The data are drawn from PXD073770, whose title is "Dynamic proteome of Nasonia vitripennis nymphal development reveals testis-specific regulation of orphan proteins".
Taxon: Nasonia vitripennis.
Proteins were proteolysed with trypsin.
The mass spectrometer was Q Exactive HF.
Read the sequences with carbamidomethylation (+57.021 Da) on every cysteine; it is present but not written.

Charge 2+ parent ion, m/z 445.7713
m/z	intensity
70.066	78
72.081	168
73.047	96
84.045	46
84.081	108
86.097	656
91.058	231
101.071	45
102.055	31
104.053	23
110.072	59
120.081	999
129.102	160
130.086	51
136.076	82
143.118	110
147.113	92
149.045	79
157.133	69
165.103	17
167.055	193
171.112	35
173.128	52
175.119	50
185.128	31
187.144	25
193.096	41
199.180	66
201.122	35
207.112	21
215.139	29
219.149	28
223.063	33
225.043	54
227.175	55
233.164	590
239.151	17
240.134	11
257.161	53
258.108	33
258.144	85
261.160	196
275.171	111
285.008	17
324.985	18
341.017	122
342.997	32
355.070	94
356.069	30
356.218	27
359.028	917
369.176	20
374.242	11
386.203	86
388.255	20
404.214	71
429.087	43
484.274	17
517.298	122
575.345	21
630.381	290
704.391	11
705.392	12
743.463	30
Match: FLLLEQK - 0.99
Modified residues: none | Elemental formula: C43H71N9O11 | Error: +0.8 ppm | Explained intensity: 57% | Bonds covered: 6 of 6 | Source protein: CTLH domain-containing protein (A0A7M7Q1A2) | Taxon: Nasonia vitripennis | Order not fixed by the main ion series: none
Peak labels: immonium F 120.081; immonium L/I 86.097; a2 233.164; y5 630.381; b2 261.160; y1-H2O 129.102; y4 517.298; y2 275.171; immonium K-NH3 84.081; y1 147.113; y3-H2O 386.203; y2-NH3 258.144; y3 404.214; internal LL-CO 199.180; internal LL 227.175; y2-H2O 257.161; y1-NH3 130.086; immonium E-H2O 84.045; immonium Q 101.071; internal EQ 258.108; immonium E 102.055; y6 743.463; internal LLE 356.218; internal LLEQ 484.274; b3 374.242